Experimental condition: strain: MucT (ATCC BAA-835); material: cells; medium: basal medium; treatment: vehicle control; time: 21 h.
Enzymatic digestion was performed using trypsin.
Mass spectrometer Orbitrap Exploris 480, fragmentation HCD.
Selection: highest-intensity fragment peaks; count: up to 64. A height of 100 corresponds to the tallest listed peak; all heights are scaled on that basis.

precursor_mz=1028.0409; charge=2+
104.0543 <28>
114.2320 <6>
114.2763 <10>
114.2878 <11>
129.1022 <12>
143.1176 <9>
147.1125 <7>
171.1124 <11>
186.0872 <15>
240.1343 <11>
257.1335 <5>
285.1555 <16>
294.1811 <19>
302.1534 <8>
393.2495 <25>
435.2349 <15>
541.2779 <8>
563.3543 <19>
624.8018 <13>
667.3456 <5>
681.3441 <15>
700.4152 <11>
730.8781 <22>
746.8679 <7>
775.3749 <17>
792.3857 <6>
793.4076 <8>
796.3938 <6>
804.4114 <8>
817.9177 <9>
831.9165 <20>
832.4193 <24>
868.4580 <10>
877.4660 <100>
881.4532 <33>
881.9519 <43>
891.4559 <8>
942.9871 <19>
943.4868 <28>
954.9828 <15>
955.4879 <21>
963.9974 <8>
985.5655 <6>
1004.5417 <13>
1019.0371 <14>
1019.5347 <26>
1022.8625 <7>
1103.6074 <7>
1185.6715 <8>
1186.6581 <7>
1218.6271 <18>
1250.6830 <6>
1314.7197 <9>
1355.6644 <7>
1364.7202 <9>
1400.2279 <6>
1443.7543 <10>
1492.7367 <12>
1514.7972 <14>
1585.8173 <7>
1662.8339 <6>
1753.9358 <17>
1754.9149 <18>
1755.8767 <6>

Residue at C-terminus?
K, lysine.

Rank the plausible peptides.
GLMPAAAEESLREHGIVFK [very high]

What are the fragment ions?
Imm-M 104.0543 | y1-H2O 129.1022 | a2 143.1176 | y1 147.1125 | b2 171.1124 | PAA internal 240.1343 | y2 294.1811 | b3 302.1534 | y3 393.2495 | b6 541.2779 | y5 563.3543 | y6 700.4152 | b14++ 746.8679 | b15++ 775.3749 | b16++ 831.9165 | b16++ M+1 832.4193 | y16-H2O++ 868.4580 | y16++ 877.4660 | b17++ 881.4532 | b17++ M+1 881.9519 | y17++ 942.9871 | y17++ M+1 943.4868 | b18++ 954.9828 | b18++ M+1 955.4879 | y8 985.5655 | prec-H2O++ 1019.0371 | prec-NH3++ 1019.5347 | y10 1185.6715 | y11 1314.7197 | b13 1355.6644 | y12 1443.7543 | b14 1492.7367 | y13 1514.7972 | y14 1585.8173 | b16 1662.8339 | y16 1753.9358
Likely also present: ANVFSKPDFQKEAQKNFVLVELDYPR (3+), giving b2 186.0872 | b3 285.1555 | y3 435.2349 | y6 792.3857 | y7 891.4559 | y8 1004.5417 | y9 1103.6074 | y10 1250.6830 | y11 1364.7202